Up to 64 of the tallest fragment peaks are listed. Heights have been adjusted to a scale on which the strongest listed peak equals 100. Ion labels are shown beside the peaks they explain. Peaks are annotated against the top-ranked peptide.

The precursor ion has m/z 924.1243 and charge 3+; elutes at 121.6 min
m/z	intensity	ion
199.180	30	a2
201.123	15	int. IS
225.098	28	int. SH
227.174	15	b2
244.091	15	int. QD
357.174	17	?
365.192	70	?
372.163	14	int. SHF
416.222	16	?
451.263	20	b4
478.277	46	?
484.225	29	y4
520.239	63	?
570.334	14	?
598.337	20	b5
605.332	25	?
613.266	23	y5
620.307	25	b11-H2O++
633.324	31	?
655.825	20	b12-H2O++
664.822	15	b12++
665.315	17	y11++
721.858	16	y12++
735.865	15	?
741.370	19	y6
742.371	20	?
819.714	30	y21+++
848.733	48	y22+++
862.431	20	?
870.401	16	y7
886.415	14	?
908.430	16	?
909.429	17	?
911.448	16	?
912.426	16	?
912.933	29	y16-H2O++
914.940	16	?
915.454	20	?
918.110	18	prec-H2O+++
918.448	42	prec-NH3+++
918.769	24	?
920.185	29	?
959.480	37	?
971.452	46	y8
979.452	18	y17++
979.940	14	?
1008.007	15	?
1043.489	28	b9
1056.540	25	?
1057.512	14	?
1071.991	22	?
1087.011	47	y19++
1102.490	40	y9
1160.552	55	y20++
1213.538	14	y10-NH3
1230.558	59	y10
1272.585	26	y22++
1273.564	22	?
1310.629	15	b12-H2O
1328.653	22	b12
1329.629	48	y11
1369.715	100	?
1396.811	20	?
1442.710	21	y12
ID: IISHFSQDDLTALVQMTEKEHGDR (confidence 0.99)
Mods: none
Chemical formula: C118H188N34O41S
Calculated mass: 2769.3392 Da
Precursor error: +4.3 ppm
Matched intensity: 55%
Source protein: Activating signal cointegrator 1 complex subunit 3 (ASCC3, Q8N3C0)
Residues: 137-160
Protein's organism: Homo sapiens
Order taken from the database: S6-Q7, L10-A12, H21-R24

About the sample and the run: Species listed for the study: Homo sapiens and Mus musculus. Digested with trypsin. Instrument | Q Exactive.